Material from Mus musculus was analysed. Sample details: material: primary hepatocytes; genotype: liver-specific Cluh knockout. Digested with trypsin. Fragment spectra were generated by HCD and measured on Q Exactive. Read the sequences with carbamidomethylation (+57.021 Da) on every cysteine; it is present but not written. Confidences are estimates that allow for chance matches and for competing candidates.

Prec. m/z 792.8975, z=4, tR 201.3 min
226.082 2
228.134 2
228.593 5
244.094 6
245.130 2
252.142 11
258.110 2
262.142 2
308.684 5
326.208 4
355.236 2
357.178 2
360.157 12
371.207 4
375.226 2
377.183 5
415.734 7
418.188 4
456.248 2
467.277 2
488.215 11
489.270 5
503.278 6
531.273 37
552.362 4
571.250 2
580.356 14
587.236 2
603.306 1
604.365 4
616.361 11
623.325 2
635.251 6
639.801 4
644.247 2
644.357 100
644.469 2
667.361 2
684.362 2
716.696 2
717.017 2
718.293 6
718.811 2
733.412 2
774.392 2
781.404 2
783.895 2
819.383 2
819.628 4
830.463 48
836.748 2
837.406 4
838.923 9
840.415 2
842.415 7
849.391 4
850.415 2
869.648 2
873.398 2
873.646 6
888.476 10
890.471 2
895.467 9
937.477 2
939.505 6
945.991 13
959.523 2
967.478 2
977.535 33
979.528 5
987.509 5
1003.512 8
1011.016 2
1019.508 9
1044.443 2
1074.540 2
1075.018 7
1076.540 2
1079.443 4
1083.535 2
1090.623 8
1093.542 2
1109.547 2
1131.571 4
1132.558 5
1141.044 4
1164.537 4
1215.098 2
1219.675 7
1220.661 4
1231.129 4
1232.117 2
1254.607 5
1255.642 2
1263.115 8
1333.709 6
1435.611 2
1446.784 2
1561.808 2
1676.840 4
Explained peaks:
228.134	int NI
244.094	int DQ
245.130	int PF
262.142	y2
357.178	int LNE
360.157	int PFD
371.207	b6²⁺
375.226	y3
415.734	y7²⁺
418.188	b3
456.248	int PETK
467.277	b4-CH4SO
488.215	int PFDQ
489.270	y8²⁺
503.278	a4
531.273	b4
580.356	b5-CH4SO
604.365	y5
616.361	a5
635.251	int PFDQM[+15.9949]
639.801	b10²⁺
644.357	b5
667.361	y11²⁺
684.362	int PETKLD
733.412	y6
781.404	y13²⁺
830.463	y7
838.923	y14²⁺
842.415	y21³⁺
888.476	b7
895.467	y15²⁺
937.477	y16-NH3²⁺
939.505	b8-CH4SO
945.991	y16²⁺
959.523	y8-H2O
977.535	y8
987.509	y17-CH4SO²⁺
1003.512	b8
1019.508	y17²⁺
1074.540	y18-H2O²⁺
1075.018	y18-NH3²⁺
1083.535	y18²⁺
1090.623	y9
1131.571	b9
1132.558	y19-NH3²⁺
1141.044	y19²⁺
1219.675	y10
1254.607	y21-NH3²⁺
1263.115	y21²⁺
1333.709	y11
1446.784	y12
1561.808	y13
1676.840	y14
Best match: M[+15.9949]RNIIPFDQM[+15.9949]TIDDLNEIFPETKLDK [0.99]
Modifications: oxidation on M1 and oxidation on M10
Matched intensity: 78%
Cleavages seen: 21 of 25
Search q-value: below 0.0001
Taxon: Mus musculus